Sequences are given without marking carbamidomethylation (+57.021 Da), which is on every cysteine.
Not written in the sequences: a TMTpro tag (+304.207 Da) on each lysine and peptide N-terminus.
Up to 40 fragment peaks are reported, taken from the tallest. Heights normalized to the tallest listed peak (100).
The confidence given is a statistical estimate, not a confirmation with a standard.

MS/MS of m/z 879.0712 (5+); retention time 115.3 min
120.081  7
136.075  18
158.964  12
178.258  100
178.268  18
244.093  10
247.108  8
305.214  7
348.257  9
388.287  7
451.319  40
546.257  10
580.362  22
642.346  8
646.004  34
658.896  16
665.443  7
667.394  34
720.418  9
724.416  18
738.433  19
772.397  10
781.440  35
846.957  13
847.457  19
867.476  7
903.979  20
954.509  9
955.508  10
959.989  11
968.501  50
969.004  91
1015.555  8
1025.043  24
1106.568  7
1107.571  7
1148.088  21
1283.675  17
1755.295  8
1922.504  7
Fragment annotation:
  451.32 y1
  580.36 y2
  667.39 y3
  738.43 y4
  867.48 y5
  1283.68 y9
  642.35 y9++
  658.90 b10++
  724.42 b11++
  781.44 b12++
  846.96 b13++
  903.98 b14++
  968.50 b15++
  1025.04 b16++
  1106.57 b17++
  720.42 y4-H2O
  959.99 b15-NH3++
  1148.09 b18-H2O++
  244.09 int. NE
  546.26 int. PTAFE
  120.08 imm(F)
  136.08 imm(Y)
  305.21 tag ion
  847.46 b13++ M+1
  969.00 b15++ M+1
Peptide candidates:
1. LGTIRPSSTVMNMNEIYTVLGQGEVLPTAFEASEK, 0.90
PTMs: only the fixed ones | Precursor mass error: +3.3 ppm | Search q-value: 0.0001 | Measured neutral mass: 4390.320 Da | Order not fixed by the main ion series: L1-V10, T18-L26, P27-F30

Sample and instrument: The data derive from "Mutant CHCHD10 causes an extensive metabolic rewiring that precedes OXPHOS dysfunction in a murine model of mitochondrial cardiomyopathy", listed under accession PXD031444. The material is from Mus musculus. Sample details: material: heart. Proteolysis was carried out with trypsin. The peptide ions were fragmented by HCD; the mass spectrometer was Orbitrap Fusion Lumos.